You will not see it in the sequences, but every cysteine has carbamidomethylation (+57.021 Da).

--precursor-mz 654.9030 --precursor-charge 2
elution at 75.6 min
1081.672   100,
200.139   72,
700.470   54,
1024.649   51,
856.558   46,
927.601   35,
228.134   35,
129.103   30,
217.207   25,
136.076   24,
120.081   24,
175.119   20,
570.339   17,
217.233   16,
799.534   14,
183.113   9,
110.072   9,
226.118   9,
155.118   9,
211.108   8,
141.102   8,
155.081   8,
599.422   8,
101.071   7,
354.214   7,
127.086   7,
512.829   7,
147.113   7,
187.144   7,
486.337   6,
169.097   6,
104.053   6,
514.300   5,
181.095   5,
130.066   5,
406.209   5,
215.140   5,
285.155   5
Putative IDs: {"NIGPAGVTIVIVR": "high"}
PTMs: none
Chemical formula: C59H105N17O16
Mass error: -0.8 ppm
Share of listed intensity explained: 71%
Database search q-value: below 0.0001
Protein's organism: Streptococcus mutans
Observed mass: 1307.791 Da
Stretches of unproven order: N1-I2, V10-V12
Explained peaks:
1081.672   100 "y11",
200.139   72 "a2",
700.470   54 "y6",
1024.649   51 "y10",
856.558   46 "y8",
927.601   35 "y9",
228.134   35 "b2",
129.103   30 "none",
217.207   25 "none",
136.076   24 "none",
120.081   24 "none",
175.119   20 "y1",
570.339   17 "none",
217.233   16 "none",
799.534   14 "y7",
183.113   9 "none",
110.072   9 "none",
226.118   9 "internal-GPA",
155.118   9 "none",
211.108   8 "b2-NH3",
141.102   8 "internal-PA-CO",
155.081   8 "internal-GP",
599.422   8 "y5",
101.071   7 "none",
354.214   7 "none",
127.086   7 "internal-GP-CO",
512.829   7 "y10(2+)",
147.113   7 "none",
187.144   7 "internal-TI-CO",
486.337   6 "y4",
169.097   6 "internal-PA",
104.053   6 "none",
514.300   5 "none",
181.095   5 "none",
130.066   5 "none",
406.209   5 "none",
215.140   5 "internal-TI",
285.155   5 "b3"

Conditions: Organism(s): Streptococcus mutans serotype C. Conditions of this sample: material: cytoplasmic membrane; medium: Terleckyj defined medium; genotype: srtA deletion. The proteins underwent trypsin digestion. Acquired on Q Exactive HF.